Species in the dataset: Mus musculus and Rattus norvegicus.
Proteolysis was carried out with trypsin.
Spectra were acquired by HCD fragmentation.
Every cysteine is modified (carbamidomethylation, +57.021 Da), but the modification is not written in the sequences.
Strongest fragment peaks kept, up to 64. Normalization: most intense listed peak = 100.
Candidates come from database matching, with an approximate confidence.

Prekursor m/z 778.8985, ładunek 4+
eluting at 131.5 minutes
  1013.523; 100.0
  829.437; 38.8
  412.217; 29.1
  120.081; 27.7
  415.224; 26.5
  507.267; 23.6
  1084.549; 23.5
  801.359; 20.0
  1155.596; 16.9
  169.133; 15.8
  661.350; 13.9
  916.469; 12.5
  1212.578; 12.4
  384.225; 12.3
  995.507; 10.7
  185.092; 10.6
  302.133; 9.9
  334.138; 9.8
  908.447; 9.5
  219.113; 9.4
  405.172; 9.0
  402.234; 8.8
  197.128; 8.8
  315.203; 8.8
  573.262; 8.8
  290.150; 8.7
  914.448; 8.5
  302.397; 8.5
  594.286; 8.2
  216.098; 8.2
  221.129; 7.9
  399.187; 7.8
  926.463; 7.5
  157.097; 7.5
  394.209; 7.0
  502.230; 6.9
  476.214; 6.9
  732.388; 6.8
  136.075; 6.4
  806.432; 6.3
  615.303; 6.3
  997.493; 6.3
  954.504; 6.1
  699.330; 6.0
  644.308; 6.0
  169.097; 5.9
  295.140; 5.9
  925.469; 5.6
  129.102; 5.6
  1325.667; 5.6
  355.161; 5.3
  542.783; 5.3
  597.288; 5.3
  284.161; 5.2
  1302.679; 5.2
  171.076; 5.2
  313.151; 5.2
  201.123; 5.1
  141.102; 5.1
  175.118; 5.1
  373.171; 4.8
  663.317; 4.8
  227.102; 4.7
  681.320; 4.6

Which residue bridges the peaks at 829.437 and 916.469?
Here the gap is 87.032, a match for serine (S) with its residue mass of 87.032.

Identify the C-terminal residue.
Residue: lysine (K).

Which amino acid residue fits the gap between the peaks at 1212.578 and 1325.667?
The peaks are 113.089 apart, matching leucine or isoleucine (L/I) with residue mass 113.084.

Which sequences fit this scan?
GASPVPESSLTADLLSVDAFAAPSPASTASPAK
Assignment confidence: 99%
Competing matches: none

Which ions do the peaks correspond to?
immonium F (120.081) | y(1)-18 (129.102) | int AP-28 (141.102) | int SP-28 (157.097) | int AP (169.097) | int PV-28 (169.133) | int SP (185.092) | int PV (197.128) | y(2)-17 (201.123) | b(3) (216.098) | int AF (219.113) | int PE (227.102) | int SPV (284.161) | int AFA (290.150) | b(4)-18 (295.140) | int SVD (302.133) | b(4) (313.151) | y(3) (315.203) | int DAF (334.138) | int SVDA (373.171) | y(4)-18 (384.225) | b(5)-18 (394.209) | y(4) (402.234) | int DAFA (405.172) | b(5) (412.217) | y(9)(2+) (415.224) | y(11)(2+) (507.267) | y(12)(2+) (542.783) | int PVPESS (597.288) | int PESSLT (615.303) | y(7) (661.350) | y(8) (732.388) | y(9) (829.437) | y(10) (916.469) | b(10) (925.469) | y(11)-18 (995.507) | y(11) (1013.523) | y(12) (1084.549) | y(13) (1155.596) | b(13) (1212.578) | y(14) (1302.679) | b(14) (1325.667)

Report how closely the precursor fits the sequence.
Error +1.2 ppm vs. calculated m/z 778.8976.